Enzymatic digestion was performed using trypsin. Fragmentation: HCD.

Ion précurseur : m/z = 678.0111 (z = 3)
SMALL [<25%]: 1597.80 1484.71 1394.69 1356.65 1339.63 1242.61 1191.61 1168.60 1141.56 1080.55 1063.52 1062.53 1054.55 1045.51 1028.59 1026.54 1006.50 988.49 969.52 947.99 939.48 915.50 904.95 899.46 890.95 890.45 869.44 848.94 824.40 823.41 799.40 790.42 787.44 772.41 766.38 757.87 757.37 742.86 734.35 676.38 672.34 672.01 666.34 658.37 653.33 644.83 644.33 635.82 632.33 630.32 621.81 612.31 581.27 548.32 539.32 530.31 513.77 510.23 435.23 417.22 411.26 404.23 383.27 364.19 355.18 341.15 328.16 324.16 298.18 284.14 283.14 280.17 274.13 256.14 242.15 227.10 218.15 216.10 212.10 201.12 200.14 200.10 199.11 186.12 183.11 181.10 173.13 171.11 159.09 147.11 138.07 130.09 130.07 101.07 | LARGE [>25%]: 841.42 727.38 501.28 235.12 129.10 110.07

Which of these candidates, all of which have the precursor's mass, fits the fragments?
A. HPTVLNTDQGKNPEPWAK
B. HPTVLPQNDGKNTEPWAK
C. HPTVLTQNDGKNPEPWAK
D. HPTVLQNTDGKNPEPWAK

Option D, HPTVLQNTDGKNPEPWAK. The b and y ion matches total 26 for A, 16 for B, 27 for C and 32 for D.

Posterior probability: 0.99
Annotated peaks:
101.07,Q immonium
110.07,H immonium
129.10,y1-H2O
130.09,y1-NH3
147.11,y1
159.09,W immonium
171.11,PT-CO internal
181.10,PT-H2O internal
186.12,GK internal
199.11,PT internal
200.14,y2-H2O
201.12,y2-NH3
212.10,NP internal
216.10,NT internal
218.15,y2
227.10,PE internal
235.12,b2
242.15,LQ internal
256.14,PW-CO internal
280.17,PTV-H2O internal
284.14,PW internal
298.18,PTV internal
324.16,PEP internal
341.15,NPE internal
355.18,PWA internal
364.19,y6^2+
404.23,y3
411.26,PTVL internal
417.22,b4-H2O
435.23,b4
501.28,y4
510.23,PEPW internal
513.77,y9^2+
530.31,b5-H2O
539.32,PTVLQ internal
548.32,b5
581.27,PEPWA internal
612.31,y5-H2O
621.81,y11^2+
630.32,y5
632.33,y17^3+
644.33,b12-H2O^2+
644.83,b12-H2O^2+ iso1
653.33,b12^2+
658.37,b6-H2O
672.01,parent-H2O^3+
672.34,parent-NH3^3+
676.38,b6
727.38,y6
734.35,y13-NH3^2+
742.86,y13^2+
757.37,b14-H2O^2+
757.87,b14-NH3^2+
766.38,b14^2+
772.41,b7-H2O
790.42,b7
799.40,y14^2+
823.41,y7-H2O
824.40,y7-NH3
841.42,y7
848.94,y15^2+
890.45,y16-H2O^2+
890.95,y16-NH3^2+
899.46,y16^2+
939.48,y17-NH3^2+
947.99,y17^2+
969.52,y8
988.49,b9-H2O
1006.50,b9
1026.54,y9
1045.51,b10-H2O
1063.52,b10
1141.56,y10
1191.61,b11
1242.61,y11
1339.63,y12-NH3
1356.65,y12
1484.71,y13
1597.80,y14